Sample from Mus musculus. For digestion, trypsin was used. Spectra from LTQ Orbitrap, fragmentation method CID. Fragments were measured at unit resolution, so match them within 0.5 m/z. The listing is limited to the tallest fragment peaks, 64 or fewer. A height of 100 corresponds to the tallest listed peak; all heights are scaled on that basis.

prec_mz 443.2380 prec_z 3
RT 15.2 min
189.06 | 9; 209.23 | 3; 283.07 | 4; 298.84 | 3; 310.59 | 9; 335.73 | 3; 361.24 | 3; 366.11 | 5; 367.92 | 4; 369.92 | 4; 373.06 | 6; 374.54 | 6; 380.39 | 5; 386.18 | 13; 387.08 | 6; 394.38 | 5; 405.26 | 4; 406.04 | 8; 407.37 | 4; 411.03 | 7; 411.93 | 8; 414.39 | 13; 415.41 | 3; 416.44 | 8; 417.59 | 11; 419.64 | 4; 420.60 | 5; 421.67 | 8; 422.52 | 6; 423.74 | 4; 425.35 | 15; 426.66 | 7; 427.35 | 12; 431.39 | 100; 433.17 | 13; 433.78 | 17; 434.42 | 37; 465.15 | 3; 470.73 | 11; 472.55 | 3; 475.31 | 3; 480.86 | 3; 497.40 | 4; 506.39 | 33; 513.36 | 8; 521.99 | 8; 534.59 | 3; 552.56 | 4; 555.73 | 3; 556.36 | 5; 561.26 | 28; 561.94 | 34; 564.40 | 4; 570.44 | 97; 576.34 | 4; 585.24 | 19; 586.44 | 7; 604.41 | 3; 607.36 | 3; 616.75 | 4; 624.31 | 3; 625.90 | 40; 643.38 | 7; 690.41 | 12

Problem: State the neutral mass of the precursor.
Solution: M = (m/z − 1.00728) × 3 = 1326.692 Da.

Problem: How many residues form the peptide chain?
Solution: It has 12 residues.

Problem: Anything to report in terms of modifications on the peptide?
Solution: None to report.

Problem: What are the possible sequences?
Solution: STQALHNTNLTK
Estimated confidence: almost certain

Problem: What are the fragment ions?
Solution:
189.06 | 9 b2; 209.23 | 3 ?; 283.07 | 4 ?; 298.84 | 3 ?; 310.59 | 9 b6-H2O++; 335.73 | 3 ?; 361.24 | 3 y3; 366.11 | 5 ?; 367.92 | 4 ?; 369.92 | 4 ?; 373.06 | 6 ?; 374.54 | 6 ?; 380.39 | 5 ?; 386.18 | 13 ?; 387.08 | 6 ?; 394.38 | 5 ?; 405.26 | 4 ?; 406.04 | 8 ?; 407.37 | 4 ?; 411.03 | 7 ?; 411.93 | 8 ?; 414.39 | 13 y7++ or y11+++; 415.41 | 3 ?; 416.44 | 8 ?; 417.59 | 11 ?; 419.64 | 4 ?; 420.60 | 5 ?; 421.67 | 8 ?; 422.52 | 6 ?; 423.74 | 4 ?; 425.35 | 15 ?; 426.66 | 7 ?; 427.35 | 12 b8++; 431.39 | 100 ?; 433.17 | 13 ?; 433.78 | 17 ?; 434.42 | 37 ?; 465.15 | 3 ?; 470.73 | 11 y8++; 472.55 | 3 ?; 475.31 | 3 ?; 480.86 | 3 ?; 497.40 | 4 ?; 506.39 | 33 y9++; 513.36 | 8 ?; 521.99 | 8 ?; 534.59 | 3 ?; 552.56 | 4 ?; 555.73 | 3 ?; 556.36 | 5 ?; 561.26 | 28 y10-H2O++; 561.94 | 34 ?; 564.40 | 4 ?; 570.44 | 97 y10++; 576.34 | 4 y5; 585.24 | 19 ?; 586.44 | 7 ?; 604.41 | 3 ?; 607.36 | 3 ?; 616.75 | 4 ?; 624.31 | 3 ?; 625.90 | 40 ?; 643.38 | 7 ?; 690.41 | 12 y6

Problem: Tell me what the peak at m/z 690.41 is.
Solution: For m/z 690.41, the assignment is y6: the last 6 residues (NTNLTK), charge 1+.

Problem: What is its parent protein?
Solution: Potassium/sodium hyperpolarization-activated cyclic nucleotide-gated channel 1 (Hcn1, O88704), residues 791 to 802.

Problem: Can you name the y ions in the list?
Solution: y3, y5, y6, y8, y9 and y10.

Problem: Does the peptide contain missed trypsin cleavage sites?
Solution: It has none.